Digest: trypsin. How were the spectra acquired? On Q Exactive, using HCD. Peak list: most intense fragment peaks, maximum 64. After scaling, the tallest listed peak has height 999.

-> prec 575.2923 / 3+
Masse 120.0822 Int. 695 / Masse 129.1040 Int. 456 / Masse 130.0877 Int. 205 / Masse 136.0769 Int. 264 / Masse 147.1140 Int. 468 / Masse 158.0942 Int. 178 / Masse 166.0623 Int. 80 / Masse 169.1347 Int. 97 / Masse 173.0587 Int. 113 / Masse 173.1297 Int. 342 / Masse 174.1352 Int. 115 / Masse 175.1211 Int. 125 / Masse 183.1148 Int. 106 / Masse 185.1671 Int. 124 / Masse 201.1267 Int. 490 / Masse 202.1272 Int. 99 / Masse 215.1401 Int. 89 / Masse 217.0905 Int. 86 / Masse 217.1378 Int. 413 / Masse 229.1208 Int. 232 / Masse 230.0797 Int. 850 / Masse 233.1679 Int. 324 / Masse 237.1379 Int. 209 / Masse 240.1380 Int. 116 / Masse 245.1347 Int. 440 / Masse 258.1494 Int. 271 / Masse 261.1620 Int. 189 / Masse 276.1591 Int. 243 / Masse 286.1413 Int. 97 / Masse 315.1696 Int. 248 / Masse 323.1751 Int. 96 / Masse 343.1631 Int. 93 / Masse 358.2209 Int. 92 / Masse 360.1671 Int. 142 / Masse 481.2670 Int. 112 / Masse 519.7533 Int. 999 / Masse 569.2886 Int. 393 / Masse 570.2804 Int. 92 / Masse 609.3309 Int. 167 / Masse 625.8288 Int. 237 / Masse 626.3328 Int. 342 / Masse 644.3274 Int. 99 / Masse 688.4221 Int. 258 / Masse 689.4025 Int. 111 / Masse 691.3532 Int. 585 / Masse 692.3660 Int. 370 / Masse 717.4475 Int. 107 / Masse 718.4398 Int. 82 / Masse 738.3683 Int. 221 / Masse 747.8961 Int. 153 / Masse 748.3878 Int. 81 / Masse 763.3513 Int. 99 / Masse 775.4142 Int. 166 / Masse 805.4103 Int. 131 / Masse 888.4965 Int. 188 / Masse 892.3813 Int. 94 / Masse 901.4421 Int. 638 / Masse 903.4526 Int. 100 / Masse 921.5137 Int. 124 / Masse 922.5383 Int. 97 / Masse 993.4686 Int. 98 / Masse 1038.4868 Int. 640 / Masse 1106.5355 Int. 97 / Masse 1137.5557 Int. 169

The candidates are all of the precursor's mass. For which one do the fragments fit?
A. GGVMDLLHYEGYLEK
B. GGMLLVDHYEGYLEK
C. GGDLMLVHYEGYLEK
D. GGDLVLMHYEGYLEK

Choose C, GGDLMLVHYEGYLEK. Number of matched b and y ions: 8 for A, 8 for B, 15 for C and 12 for D.

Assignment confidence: 0.99
Ion assignments: y1-H2O (129.10); y1-NH3 (130.09); immonium Y (136.08); y1 (147.11); internal-GD (173.06); internal-DL-CO (201.13); internal-LM-CO (217.14); internal-DL (229.12); b3 (230.08); internal-VH (237.14); internal-LM (245.13); y2-H2O (258.15); y2 (276.16); internal-GDL (286.14); a4 (315.17); b4 (343.16); internal-LML (358.22); internal-MLVH (481.27); y8²⁺ (519.75); y9²⁺ (569.29); y5 (609.33); y10²⁺ (625.83); y10²⁺ 13C (626.33); y11²⁺ (691.35); y6 (738.37); y12²⁺ (747.90); y13²⁺ (805.41); y7 (901.44); y8 (1038.49); y9 (1137.56)